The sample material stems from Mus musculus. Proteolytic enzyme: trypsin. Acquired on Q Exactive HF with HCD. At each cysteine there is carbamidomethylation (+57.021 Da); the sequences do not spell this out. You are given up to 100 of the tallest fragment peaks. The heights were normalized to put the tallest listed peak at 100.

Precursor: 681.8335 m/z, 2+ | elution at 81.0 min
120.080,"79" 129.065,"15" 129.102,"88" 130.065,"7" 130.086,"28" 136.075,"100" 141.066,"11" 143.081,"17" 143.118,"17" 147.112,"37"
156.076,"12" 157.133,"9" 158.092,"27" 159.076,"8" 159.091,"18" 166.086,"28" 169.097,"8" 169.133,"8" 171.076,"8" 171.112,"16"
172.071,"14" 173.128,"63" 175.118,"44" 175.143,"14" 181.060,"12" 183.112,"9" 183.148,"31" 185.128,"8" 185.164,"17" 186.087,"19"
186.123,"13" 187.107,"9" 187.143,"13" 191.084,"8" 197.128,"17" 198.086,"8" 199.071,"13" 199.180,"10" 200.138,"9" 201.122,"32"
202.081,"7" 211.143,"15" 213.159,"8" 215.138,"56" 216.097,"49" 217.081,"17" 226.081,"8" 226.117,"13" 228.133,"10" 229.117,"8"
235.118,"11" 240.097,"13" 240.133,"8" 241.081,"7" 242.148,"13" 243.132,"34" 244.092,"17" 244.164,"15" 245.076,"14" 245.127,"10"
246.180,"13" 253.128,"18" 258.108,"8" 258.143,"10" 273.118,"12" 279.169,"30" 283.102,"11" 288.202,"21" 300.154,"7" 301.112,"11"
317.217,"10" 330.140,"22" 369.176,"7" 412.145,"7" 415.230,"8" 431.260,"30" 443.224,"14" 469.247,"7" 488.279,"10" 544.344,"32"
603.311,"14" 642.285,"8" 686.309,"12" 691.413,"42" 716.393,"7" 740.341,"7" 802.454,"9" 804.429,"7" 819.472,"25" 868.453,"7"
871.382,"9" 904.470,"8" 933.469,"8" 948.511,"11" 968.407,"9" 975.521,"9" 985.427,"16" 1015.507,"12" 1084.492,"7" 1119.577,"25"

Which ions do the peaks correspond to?
120.080 [F immonium] | 216.097 [b2+] | 279.169 [y2+] | 166.086 [y1+] | 330.140 [b3+] | 985.427 [b9+] | 443.224 [b4+] | 603.311 [y5-NH3+] | 199.071 [b2-NH3+] | 1015.507 [y9-H2O+] | 686.309 [b6+] | 968.407 [b9-NH3+] | 871.382 [b8+] | 415.230 [a4+] | 198.086 [b2-H2O+] | 1084.492 [b10+]

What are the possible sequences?
SQNINEGQNVLF
How sure: almost certain, 99%
Runners-up: none found